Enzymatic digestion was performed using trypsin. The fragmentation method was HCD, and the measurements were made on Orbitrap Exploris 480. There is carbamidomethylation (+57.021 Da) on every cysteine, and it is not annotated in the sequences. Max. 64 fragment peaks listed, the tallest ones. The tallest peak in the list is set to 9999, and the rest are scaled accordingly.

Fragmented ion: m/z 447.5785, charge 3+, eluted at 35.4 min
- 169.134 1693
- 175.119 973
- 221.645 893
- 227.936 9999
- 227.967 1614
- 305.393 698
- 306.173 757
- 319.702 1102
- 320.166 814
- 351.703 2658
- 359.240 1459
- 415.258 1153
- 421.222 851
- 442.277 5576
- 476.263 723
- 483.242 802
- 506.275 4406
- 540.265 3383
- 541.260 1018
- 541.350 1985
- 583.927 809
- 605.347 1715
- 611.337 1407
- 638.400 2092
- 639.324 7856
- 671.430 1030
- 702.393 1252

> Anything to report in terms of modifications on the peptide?
Yep: oxidation on M1 and oxidation on M9.

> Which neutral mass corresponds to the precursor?
The expression (m/z − 1.00728) × 3 evaluates to 1339.714 Da.

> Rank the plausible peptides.
M[+15.9949]VHVGVPVM[+15.9949]AIR
Match confidence: 99%
Not ruled out: none

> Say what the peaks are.
639.324  b6
442.277  y4-CH4SO
506.275  y4
540.265  b5
351.703  y6²⁺
638.400  y6-CH4SO
541.350  y5-CH4SO
605.347  y5
359.240  y3
611.337  a6
702.393  y6
319.702  y6-CH4SO²⁺
175.119  y1
320.166  b6²⁺
483.242  b4
476.263  b5-CH4SO

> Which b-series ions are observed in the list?
b4, b5 and b6.

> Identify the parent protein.
WASH complex subunit 3 (GW7_21431, G5BIV5, Heterocephalus glaber), residues 141 to 152; number of other genes with the same peptide: 2.

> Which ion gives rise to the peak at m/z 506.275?
The identity of the m/z 506.275 peak is y4: the last 4 residues (MAIR), charge 1+.